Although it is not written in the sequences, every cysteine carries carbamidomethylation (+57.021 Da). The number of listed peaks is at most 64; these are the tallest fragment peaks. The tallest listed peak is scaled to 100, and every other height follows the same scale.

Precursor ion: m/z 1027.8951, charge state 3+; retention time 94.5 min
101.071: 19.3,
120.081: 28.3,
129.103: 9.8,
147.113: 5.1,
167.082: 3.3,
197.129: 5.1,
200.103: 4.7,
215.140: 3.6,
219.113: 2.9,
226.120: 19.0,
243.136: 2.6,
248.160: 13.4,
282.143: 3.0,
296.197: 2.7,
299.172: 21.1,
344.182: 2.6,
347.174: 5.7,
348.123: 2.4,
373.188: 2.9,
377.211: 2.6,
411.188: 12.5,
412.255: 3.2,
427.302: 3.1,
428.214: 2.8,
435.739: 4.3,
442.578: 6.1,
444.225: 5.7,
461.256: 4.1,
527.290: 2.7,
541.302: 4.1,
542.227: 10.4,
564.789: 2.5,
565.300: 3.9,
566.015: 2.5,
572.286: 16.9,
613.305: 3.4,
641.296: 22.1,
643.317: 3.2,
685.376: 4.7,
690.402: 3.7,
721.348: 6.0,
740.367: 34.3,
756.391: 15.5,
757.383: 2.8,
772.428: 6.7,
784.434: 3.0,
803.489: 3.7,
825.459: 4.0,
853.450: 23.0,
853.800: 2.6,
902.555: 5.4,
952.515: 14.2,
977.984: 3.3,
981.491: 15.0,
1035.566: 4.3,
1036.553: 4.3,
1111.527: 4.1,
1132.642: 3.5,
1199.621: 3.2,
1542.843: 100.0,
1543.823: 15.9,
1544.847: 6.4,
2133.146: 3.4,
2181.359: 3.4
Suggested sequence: LGQIETNPQFAQIVPPSEMVVLVTLETK
Confidence: 0.90
Molecular formula: C139H229N33O43S; Precursor error: +5.4 ppm; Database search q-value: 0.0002; From protein: Flagellar motor switch protein FliM (HMPREF9195_01568, A0AA87NQV9); Position in protein: 178-205; Precursor neutral mass: 3080.663 Da
Peak assignments:
101.071 → imm(Q)
120.081 → imm(F)
129.103 → y1-H2O
147.113 → y1
197.129 → int(VP)
200.103 → int(AQ)
215.140 → int(TL)
219.113 → int(FA)
226.120 → int(PQ)
243.136 → int(IE)
248.160 → y2
282.143 → b3-NH3
299.172 → b3
344.182 → int(IET)
347.174 → int(QFA)
348.123 → int(SEM)
373.188 → int(PQF)
411.188 → int(PPSE)
412.255 → b4
428.214 → int(GQIE)
444.225 → int(PQFA)
541.302 → b5
542.227 → int(PPSEM)
572.286 → int(PQFAQ)
641.296 → int(PPSEMV)
643.317 → int(PSEMVV)
690.402 → y6
756.391 → b7
803.489 → y7
853.450 → b8
902.555 → y8
981.491 → b9
1111.527 → b10-NH3
1199.621 → b11
1542.843 → y14

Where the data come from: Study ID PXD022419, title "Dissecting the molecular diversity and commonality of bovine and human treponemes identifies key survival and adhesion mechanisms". Digestion enzyme: trypsin. Note that the instrument was Q Exactive.